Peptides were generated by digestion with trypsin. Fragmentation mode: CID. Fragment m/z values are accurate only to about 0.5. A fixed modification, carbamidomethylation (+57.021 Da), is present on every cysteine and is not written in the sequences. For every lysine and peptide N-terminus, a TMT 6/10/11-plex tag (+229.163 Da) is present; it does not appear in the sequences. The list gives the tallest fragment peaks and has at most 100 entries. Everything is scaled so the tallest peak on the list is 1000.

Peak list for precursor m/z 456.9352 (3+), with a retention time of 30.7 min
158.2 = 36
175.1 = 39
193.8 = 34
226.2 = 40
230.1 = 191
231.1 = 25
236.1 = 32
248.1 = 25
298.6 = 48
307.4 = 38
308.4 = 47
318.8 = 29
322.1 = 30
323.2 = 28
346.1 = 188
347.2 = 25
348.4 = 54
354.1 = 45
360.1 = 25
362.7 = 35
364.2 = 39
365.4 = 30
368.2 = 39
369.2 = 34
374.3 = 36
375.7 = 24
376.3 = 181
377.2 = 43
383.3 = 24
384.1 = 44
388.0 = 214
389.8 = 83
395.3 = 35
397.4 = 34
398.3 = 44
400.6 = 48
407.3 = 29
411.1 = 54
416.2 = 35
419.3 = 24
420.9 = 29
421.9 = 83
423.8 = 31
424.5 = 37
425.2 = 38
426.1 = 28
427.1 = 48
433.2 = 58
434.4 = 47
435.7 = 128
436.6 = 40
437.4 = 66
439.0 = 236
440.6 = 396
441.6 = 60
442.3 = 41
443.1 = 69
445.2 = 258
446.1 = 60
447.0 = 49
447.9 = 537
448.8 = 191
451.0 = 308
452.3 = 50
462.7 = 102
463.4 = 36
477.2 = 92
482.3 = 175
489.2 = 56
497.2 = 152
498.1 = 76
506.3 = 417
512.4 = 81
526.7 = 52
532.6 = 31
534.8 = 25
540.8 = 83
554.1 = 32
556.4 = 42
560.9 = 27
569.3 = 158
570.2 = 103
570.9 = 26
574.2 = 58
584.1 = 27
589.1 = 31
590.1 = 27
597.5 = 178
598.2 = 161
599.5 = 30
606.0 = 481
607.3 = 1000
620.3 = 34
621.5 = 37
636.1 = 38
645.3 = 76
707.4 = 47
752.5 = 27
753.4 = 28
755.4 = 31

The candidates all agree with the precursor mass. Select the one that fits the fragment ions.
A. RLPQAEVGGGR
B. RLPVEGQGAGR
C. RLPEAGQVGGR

Answer: A, RLPQAEVGGGR. Looking at matched b and y ions, we get 16 for A, 9 for B and 10 for C.

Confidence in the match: high, 99%
Peak identities: y1 at 175.1, y4 at 346.1, y9²⁺ at 435.7, y5 at 445.2, y5 M+1 at 446.1, precursor-H2O³⁺ at 451.0, b6²⁺ at 462.7, b2-NH3 at 482.3, b7²⁺ at 512.4, b8²⁺ at 540.8, b9²⁺ at 569.3, b10²⁺ at 598.2, y7 at 645.3